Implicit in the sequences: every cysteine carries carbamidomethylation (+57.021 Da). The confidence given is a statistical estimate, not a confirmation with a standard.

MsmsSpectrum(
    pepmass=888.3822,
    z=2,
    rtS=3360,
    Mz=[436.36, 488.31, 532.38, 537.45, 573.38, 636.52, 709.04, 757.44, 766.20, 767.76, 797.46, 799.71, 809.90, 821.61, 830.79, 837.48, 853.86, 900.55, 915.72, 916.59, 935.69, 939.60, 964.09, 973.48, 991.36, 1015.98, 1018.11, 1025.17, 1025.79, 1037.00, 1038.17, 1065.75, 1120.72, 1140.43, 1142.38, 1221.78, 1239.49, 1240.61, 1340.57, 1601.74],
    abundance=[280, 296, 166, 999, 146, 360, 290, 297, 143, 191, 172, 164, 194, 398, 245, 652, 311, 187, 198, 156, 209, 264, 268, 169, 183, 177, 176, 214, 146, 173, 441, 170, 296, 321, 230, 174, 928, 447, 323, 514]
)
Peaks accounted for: 436.36: y3 +NFR; 537.45: y4 +T; 636.52: y5 +V; 939.60: y8 +GDM; 488.31: b5; 837.48: b8 +SDF; 1140.43: b11 +GDM; 1239.49: b12 +V; 1340.57: b13 +T; 1601.74: b15 +NF; 991.36: b10-H2O; 1221.78: b12-H2O; 1240.61: b12 isotope
Best candidate: [Acetyl]-SSEAASDFGDMVTNFR - 90%
Formula: C74H110N20O29S; Monoisotopic mass: 1774.7468 Da; Precursor error: +1.7 ppm; Matched intensity: 49%; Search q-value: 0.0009; Residues the ladder does not order: S1-A5, S6-F8, G9-M11, N14-F15

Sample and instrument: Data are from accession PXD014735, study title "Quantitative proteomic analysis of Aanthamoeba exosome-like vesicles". The origin of the sample is Acanthamoeba castellanii. The study characterises extracellular vesicles released by the free-living amoeba Acanthamoeba castellanii and tests their effects on host cells. Vesicles purified from culture supernatant were profiled by label-free LC-MS/MS proteomics in a single run. Sample details: strain: ATCC 30010; material: extracellular vesicles from culture supernatant; medium: PYG medium (proteose peptone yeast extract glucose); extract: exosome-like vesicle protein, trypsin digest, desalted. The digest was prepared with trypsin. MS/MS on LTQ Orbitrap, fragmentation by CID. Fragment tolerance: 0.5 m/z.